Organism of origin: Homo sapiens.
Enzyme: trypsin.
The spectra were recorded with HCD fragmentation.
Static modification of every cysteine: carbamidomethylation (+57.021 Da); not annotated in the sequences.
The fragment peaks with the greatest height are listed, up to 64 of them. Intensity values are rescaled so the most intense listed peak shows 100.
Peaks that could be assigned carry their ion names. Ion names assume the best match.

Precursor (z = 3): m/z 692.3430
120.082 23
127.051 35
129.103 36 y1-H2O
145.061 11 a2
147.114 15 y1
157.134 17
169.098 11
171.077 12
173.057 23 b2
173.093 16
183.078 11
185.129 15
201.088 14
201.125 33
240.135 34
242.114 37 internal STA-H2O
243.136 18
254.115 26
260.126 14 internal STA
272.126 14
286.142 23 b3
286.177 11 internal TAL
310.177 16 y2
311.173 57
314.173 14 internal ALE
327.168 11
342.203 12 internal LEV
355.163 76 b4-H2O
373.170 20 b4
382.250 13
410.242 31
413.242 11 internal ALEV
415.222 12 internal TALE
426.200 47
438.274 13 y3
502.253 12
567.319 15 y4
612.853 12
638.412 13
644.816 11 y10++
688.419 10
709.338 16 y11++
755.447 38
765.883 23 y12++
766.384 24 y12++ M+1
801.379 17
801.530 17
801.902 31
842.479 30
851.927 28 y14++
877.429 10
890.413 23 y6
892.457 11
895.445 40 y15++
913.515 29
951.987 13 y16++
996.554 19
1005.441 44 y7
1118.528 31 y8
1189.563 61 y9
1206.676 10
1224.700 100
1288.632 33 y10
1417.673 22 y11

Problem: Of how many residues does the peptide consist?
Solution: The peptide is 18 residues long.

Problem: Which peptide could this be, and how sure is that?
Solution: GDLSTALEVAIDCYEKYK (very high)

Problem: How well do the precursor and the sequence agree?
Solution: The m/z calculates to 692.3382, so the error is +6.9 ppm.

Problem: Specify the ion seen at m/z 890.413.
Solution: m/z 890.413 is labelled y6, which refers to the last 6 residues (CYEKYK), charge 1+.

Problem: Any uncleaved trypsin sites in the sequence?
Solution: Missed cleavages: 1; C-terminal to K16.